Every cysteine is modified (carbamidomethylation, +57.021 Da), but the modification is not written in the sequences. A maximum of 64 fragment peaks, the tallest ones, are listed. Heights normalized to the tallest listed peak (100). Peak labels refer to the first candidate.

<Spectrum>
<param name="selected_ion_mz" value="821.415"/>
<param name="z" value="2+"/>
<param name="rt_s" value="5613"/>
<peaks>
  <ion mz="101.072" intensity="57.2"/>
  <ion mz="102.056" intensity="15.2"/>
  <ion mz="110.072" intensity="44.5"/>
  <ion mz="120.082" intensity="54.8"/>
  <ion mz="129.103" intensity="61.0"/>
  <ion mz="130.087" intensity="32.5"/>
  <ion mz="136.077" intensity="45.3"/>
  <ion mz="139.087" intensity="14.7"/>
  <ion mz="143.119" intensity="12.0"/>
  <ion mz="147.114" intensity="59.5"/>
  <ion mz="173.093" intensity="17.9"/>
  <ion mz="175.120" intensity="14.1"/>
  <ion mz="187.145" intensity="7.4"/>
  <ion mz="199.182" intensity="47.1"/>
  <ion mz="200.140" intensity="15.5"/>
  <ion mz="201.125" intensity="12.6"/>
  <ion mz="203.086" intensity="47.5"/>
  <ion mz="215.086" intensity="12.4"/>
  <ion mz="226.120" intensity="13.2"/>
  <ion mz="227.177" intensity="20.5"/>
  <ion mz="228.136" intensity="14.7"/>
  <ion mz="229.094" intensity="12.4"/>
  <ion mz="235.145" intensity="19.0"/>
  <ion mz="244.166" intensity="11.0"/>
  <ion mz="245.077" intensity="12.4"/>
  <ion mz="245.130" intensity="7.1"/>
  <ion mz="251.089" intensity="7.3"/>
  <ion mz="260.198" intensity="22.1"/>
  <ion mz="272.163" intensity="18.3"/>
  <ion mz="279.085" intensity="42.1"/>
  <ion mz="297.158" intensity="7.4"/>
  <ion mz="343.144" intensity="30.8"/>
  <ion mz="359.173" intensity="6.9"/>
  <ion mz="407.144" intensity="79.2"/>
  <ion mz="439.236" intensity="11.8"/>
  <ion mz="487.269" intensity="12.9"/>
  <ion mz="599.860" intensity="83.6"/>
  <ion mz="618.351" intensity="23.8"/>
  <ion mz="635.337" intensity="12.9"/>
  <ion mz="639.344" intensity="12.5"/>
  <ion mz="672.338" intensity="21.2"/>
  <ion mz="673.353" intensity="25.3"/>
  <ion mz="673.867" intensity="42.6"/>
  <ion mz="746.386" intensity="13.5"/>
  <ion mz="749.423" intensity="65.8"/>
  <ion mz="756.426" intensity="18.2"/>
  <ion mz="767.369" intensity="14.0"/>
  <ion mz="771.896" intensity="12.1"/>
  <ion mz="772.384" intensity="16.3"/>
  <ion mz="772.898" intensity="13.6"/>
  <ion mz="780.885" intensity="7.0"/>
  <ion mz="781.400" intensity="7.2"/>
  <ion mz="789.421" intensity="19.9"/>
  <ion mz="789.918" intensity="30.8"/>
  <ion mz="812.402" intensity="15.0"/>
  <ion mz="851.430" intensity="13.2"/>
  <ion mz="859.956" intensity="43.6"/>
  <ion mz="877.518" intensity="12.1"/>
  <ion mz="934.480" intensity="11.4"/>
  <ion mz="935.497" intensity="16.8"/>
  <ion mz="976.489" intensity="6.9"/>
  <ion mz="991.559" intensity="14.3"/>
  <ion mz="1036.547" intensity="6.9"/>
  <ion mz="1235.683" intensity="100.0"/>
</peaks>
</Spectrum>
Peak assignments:
y1 +K 147.114
y2 +I 260.198
y7 749.423
y8 +K 877.518
y9 +N 991.559
y11 +PF 1235.683
y11^2 618.351
b2 +M[Oxidation]M 279.085
b3 +Q 407.144
y1-H2O 129.103
y1-NH3 130.087
y6-NH3 635.337
y12-NH3^2 673.867
b2-CH4SO 215.086
b3-CH4SO 343.144
a2 251.089
p-H2O^2 812.402
int PFN 359.173
int PFNK 487.269
imm Q 101.072
imm F 120.082
Ranking:
1. M[Oxidation]MQPFNKPSGTFIK: 60%
2. MM[Oxidation]QPFNKPSGTFIK: 40%

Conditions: The sample is from Homo sapiens. The sample was digested using trypsin. Method used for fragmentation: HCD.